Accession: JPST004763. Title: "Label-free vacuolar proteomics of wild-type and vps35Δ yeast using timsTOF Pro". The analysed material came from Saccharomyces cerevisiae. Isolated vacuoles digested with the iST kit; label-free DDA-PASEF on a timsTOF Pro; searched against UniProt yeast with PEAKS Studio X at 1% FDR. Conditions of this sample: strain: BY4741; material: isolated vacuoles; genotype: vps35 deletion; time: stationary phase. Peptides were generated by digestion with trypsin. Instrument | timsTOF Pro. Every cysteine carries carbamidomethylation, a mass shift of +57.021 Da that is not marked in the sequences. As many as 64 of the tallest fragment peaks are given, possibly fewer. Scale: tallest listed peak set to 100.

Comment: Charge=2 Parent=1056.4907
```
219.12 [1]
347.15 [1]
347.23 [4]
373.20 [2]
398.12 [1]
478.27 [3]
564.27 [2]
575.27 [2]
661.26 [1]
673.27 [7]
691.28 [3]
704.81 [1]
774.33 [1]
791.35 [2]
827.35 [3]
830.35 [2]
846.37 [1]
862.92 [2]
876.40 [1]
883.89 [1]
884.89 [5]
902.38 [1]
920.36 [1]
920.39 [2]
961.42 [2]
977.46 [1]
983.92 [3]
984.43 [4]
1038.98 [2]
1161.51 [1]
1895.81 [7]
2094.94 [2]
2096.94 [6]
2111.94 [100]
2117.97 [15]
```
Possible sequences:
* ASQSSTETQGPSSESGLMTVK, 90%
Modified residues: none
Chemical formula: C84H142N24O37S
Theoretical neutral mass: 2110.9688 Da
Error: -0.9 ppm
Bond coverage: 6 of 20
Source protein: Serine/threonine-protein kinase YPK2/YKR2 (YPK2, P18961)
Residues: 100-120
Taxon: Saccharomyces cerevisiae
Observed mass: 2110.967 Da
Stretches of unproven order: A1-S2, Q3-E7, T8-Q9, G10-S12, S13-L17, T19-K21
Fragment matches: b7-H2O (673.27), y3 (347.23), y4 (478.27), b7 (691.28), b9 (920.39), b8-H2O (774.33), y19^2 (977.46), b9-H2O (902.38), b12 (1161.51)